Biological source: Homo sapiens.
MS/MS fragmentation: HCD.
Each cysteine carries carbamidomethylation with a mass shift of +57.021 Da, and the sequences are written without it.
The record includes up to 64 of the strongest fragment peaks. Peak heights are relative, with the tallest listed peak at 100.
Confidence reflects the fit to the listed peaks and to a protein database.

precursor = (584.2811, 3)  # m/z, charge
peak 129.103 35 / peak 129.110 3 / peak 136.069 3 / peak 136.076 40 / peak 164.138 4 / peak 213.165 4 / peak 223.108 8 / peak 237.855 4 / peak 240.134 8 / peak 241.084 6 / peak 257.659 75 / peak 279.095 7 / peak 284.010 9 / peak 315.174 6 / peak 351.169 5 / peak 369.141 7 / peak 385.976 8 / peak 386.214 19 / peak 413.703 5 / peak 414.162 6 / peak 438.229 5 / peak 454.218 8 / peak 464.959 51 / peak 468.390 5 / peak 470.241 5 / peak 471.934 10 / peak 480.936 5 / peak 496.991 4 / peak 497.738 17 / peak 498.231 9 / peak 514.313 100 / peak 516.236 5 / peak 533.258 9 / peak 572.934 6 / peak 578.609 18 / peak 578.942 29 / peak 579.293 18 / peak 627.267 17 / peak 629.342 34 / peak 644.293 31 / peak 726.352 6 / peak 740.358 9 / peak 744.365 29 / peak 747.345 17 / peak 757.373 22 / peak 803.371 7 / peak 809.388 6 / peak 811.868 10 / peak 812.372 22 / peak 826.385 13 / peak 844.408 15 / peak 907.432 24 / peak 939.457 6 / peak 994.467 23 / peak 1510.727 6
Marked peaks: y(4) (514.313) | y(4)(2+) (257.659) | y(5) (629.342) | y(5)(2+) (315.174) | y(6) (744.365) | y(7) (907.432) | y(7)(2+) (454.218) | y(8) (994.467) | y(8)(2+) (497.738) | y(12)(2+) (747.345) | y(13)(2+) (811.868) | b(4) (516.236) | b(5) (644.293) | b(6) (757.373) | b(7) (844.408) | y(1)-H2O (129.103) | y(6)-H2O (726.352) | y(13)-NH3(2+) (803.371) | b(2)-H2O (240.134) | b(4)-H2O (498.231) | b(5)-NH3 (627.267) | b(6)-NH3 (740.358) | b(7)-H2O (826.385) | b(7)-H2O(2+) (413.703) | precursor-NH3(3+) (578.609) | immonium Y (136.076) | precursor-NH3(3+) iso1 (578.942)
Peptide matches: {"KEEEQLSYDDPNRK": "99%"}
Modified residues: none | Chemical formula: C73H115N21O29 | Monoisotopic mass: 1749.8170 Da | Precursor error: +2.6 ppm | Backbone bonds with an ion: 9 of 13 | Protein match: Intraflagellar transport protein 70A (IFT70A, Q86WT1) | Taxon: Homo sapiens | Precursor neutral mass: 1749.821 Da